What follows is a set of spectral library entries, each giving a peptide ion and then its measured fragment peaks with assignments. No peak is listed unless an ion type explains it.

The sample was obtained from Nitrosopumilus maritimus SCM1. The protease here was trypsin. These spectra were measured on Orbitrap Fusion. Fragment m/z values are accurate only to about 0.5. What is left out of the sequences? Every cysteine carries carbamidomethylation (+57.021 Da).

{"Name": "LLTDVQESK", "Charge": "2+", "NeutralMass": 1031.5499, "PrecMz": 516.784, "peak_list": [[129.14, 5, "y(1)-H2O"], [147.15, 3, "y(1)"], [199.21, 74, "a(2)"], [217.14, 3, "y(2)-NH3"], [227.22, 22, "b(2)"], [234.19, 9, "y(2)"], [328.25, 3, "b(3)"], [345.23, 6, "y(3)-H2O"], [363.29, 7, "y(3)"], [451.30, 9, "y(8)-H2O++"], [473.30, 3, "y(4)-H2O"], [474.28, 6, "y(4)-NH3"], [491.31, 8, "y(4)"], [507.82, 10, "parent-H2O++"], [573.30, 5, "y(5)-NH3"], [590.39, 18, "y(5)"], [591.39, 6, "y(5) iso1"], [705.40, 17, "y(6)"], [706.45, 6, "y(6) iso1"], [788.44, 5, "y(7)-H2O"], [806.42, 100, "y(7)"], [807.44, 43, "y(7) iso1"], [901.48, 3, "y(8)-H2O"], [919.52, 13, "y(8)"], [920.49, 9, "y(8) iso1"]]}
How sure: 99%

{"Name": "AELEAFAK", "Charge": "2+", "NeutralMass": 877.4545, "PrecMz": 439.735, "peak_list": [[120.16, 21, "immonium F"], [129.16, 63, "y(1)-H2O"], [147.15, 40, "y(1)"], [173.16, 100, "a(2)"], [183.17, 15, "b(2)-H2O"], [201.16, 75, "b(2)"], [218.23, 32, "y(2)"], [314.25, 25, "b(3)"], [365.32, 23, "y(3)"], [436.33, 45, "y(4)"], [547.34, 12, "y(5)-H2O"], [565.34, 35, "y(5)"], [678.43, 62, "y(6)"], [679.41, 34, "y(6) iso1"]]}
How sure: 99%